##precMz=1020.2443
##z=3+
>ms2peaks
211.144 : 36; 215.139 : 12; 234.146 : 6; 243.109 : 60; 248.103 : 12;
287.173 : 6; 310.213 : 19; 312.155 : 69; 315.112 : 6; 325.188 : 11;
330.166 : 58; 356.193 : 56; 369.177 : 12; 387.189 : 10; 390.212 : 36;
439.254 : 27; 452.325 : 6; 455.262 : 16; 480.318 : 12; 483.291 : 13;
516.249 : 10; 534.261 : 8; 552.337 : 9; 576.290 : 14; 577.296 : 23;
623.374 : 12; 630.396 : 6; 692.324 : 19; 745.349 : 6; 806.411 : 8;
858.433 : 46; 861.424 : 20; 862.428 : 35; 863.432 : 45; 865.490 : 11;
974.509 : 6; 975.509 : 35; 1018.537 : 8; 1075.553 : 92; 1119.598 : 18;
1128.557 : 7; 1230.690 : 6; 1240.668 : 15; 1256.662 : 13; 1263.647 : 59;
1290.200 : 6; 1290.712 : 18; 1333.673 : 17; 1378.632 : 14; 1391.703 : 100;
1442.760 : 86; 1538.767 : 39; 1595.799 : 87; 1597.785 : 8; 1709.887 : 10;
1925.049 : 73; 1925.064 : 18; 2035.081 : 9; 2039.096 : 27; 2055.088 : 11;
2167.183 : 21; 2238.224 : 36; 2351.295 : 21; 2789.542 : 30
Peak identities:
* 287.173 = internal TGK
* 310.213 = internal VPL
* 439.254 = internal PLVE
* 452.325 = a5+
* 480.318 = b5+
* 483.291 = internal PVTGK
* 552.337 = internal PLVEI
* 623.374 = internal PLVEIA
* 630.396 = y6+
* 1018.537 = y19-H2O++
* 1119.598 = y21++
* 1230.690 = y11+
* 1240.668 = y23++
* 1290.200 = y24++
* 1290.712 = y24++ isotope
* 1442.760 = y13+
* 1925.049 = y18+
* 2167.183 = y20+
* 2238.224 = y21+
* 2351.295 = y22+
* 2789.542 = y26+
Potential peptides:
- LGVPLVEIALEPVTGKPDEIMQVALTLGR (confidence 90%)
Elemental formula: C138H236N34O41S; Theoretical neutral mass: 3057.7148 Da; Bonds covered: 10 of 28; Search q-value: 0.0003

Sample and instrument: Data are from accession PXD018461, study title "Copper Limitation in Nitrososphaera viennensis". The biological material was derived from Nitrososphaera viennensis EN76. Sample conditions: strain: EN76; material: cells; treatment: copper limitation (TETA chelator); time: 13 days; extract: TRIzol protein extract. Digestion protease: trypsin. Mass spectrometer: Q Exactive Plus. Charge deconvolution was applied to those fragments whose charge was readable.